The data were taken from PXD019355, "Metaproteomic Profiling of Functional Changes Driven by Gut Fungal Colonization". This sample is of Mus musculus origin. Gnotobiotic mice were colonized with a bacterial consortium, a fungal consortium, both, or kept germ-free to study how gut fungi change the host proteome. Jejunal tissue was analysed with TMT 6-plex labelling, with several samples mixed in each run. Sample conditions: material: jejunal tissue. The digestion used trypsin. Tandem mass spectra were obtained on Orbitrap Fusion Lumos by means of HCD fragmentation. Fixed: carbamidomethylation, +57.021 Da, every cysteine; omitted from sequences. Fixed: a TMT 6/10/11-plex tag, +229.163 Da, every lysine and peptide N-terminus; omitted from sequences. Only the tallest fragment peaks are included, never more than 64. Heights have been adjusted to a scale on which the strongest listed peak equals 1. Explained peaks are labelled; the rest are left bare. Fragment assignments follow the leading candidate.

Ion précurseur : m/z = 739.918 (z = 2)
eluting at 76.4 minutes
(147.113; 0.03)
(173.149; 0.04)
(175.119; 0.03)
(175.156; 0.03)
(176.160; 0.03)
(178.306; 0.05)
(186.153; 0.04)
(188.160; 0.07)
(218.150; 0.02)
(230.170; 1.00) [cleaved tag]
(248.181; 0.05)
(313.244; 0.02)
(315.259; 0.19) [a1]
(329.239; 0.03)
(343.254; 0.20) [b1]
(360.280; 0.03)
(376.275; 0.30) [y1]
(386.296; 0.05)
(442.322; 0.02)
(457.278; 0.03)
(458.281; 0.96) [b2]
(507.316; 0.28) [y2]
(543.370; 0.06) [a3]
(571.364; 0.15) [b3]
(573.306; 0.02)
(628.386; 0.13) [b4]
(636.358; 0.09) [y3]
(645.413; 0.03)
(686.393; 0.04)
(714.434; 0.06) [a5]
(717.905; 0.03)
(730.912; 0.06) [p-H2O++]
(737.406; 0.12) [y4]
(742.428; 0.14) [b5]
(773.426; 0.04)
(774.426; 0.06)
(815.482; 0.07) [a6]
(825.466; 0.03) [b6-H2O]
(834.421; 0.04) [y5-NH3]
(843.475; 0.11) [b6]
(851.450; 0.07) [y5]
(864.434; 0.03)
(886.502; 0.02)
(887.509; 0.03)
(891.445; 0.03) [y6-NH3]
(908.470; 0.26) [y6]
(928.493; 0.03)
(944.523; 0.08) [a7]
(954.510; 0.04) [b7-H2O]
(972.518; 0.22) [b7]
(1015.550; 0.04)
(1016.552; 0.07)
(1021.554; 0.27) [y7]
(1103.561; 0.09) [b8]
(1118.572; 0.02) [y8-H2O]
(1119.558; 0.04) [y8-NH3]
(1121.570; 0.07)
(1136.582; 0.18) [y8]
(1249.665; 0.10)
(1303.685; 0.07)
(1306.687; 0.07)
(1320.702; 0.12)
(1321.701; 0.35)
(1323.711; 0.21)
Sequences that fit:
1. LDIGNTEMK | 0.99
Formula: C58[13C]8H113N13[15N]2O20S
Backbone bonds with an ion: 8 of 8
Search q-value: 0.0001
Order taken from the database: none